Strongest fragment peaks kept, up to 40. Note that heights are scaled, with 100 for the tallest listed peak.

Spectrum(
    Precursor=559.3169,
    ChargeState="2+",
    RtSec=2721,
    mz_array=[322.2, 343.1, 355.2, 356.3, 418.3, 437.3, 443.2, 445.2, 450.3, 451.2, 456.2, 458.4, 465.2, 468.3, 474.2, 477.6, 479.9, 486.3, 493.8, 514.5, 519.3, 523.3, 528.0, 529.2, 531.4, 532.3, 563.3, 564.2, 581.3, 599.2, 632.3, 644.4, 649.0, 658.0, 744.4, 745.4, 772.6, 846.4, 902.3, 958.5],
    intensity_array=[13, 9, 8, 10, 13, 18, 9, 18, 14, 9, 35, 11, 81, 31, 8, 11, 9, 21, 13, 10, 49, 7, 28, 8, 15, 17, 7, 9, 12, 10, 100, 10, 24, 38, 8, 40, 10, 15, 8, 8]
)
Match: LGTTIIYVTH
Confidence in the match: 99%
Modified residues: none
Molecular formula: C52H84N12O15
Mass error: +1.2 ppm
Explained intensity: 49%
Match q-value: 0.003
Neutral mass: 1116.619 Da
Specificity: one end was not made by the enzyme
Marked peaks: 355.2 = b4-H2O, 356.3 = y3, 465.2 = y8-H2O(2+), 468.3 = b5-H2O, 474.2 = y8(2+), 486.3 = b5, 519.3 = y4, 581.3 = b6-H2O, 632.3 = y5, 744.4 = b7-H2O, 745.4 = y6, 846.4 = y7

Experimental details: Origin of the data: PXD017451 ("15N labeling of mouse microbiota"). Experimental condition: organism: Mus musculus gut microbiota; material: stool; treatment: 15N-labelled diet; mixture: labelled sample plus unlabelled day 0 reference. Protease for the digest: trypsin. Fragmentation: CID; instrument: LTQ Orbitrap Elite. Fragment masses are of low resolution, good to about 0.5 m/z.